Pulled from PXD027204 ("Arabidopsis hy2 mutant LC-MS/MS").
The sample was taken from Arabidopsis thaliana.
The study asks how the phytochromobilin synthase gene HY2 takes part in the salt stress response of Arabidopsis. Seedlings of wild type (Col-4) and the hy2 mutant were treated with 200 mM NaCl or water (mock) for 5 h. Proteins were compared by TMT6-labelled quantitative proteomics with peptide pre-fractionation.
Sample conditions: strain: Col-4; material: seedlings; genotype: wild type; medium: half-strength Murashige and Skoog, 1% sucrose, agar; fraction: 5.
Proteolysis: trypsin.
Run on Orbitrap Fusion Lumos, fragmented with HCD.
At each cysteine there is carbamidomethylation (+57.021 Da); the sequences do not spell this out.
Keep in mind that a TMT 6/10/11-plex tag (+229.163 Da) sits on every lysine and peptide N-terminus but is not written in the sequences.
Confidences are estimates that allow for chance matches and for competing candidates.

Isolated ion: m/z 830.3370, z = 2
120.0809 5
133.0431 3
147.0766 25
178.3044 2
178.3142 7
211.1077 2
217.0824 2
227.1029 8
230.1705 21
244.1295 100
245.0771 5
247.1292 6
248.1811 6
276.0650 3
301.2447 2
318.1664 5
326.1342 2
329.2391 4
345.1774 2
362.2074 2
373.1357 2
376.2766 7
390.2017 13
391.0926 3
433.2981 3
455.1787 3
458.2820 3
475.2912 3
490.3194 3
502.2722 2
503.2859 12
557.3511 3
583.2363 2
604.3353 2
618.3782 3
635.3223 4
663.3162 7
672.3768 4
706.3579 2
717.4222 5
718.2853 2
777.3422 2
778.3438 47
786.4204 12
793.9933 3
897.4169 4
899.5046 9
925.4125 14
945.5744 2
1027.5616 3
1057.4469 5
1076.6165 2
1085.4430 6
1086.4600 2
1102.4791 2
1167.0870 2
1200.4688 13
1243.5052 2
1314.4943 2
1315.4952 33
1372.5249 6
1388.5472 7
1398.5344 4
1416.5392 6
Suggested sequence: CLCDFCDDTPQ (firm)
PTMs: only the fixed ones; Monoisotopic mass: 1658.6578 Da; Bonds covered: 10 of 10; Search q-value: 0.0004; Precursor neutral mass: 1658.659 Da; Order not shown by the fragments: none
Assignments:
120.0809 5 Imm-F
133.0431 3 Imm-C(cam)
147.0766 25 y1
178.3044 2 none
178.3142 7 none
211.1077 2 none
217.0824 2 internal DT
227.1029 8 y2-NH3
230.1705 21 cleaved tag
244.1295 100 y2
245.0771 5 none
247.1292 6 none
248.1811 6 none
276.0650 3 internal CD
301.2447 2 none
318.1664 5 none
326.1342 2 none
329.2391 4 none
345.1774 2 y3
362.2074 2 a1
373.1357 2 none
376.2766 7 none
390.2017 13 b1
391.0926 3 internal CDD
433.2981 3 none
455.1787 3 none
458.2820 3 none
475.2912 3 a2
490.3194 3 none
502.2722 2 none
503.2859 12 b2
557.3511 3 none
583.2363 2 none
604.3353 2 none
618.3782 3 none
635.3223 4 a3
663.3162 7 b3
672.3768 4 none
706.3579 2 none
717.4222 5 none
718.2853 2 none
777.3422 2 none
778.3438 47 b4
786.4204 12 none
793.9933 3 none
897.4169 4 a5
899.5046 9 none
925.4125 14 b5
945.5744 2 none
1027.5616 3 none
1057.4469 5 a6
1076.6165 2 none
1085.4430 6 b6
1086.4600 2 none
1102.4791 2 none
1167.0870 2 none
1200.4688 13 b7
1243.5052 2 none
1314.4943 2 none
1315.4952 33 b8
1372.5249 6 none
1388.5472 7 a9
1398.5344 4 b9-H2O
1416.5392 6 b9